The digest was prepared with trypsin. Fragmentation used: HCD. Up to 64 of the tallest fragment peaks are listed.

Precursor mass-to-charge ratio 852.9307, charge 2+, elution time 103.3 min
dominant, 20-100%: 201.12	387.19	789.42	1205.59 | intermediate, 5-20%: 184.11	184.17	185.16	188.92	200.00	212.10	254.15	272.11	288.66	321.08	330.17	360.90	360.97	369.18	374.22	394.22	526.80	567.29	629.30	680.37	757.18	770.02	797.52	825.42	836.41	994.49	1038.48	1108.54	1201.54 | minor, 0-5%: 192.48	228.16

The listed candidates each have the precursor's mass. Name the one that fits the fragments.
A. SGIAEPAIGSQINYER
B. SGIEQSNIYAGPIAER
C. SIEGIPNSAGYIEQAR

Selected: C, SIEGIPNSAGYIEQAR.

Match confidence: 0.99
Explained peaks: y3 (374.22), y9 (994.49), y10 (1108.54), y11 (1205.59), b2 (201.12), b3 (330.17), b4 (387.19), b4-H2O (369.18), int(PN-CO) (184.11), int(PN) (212.10)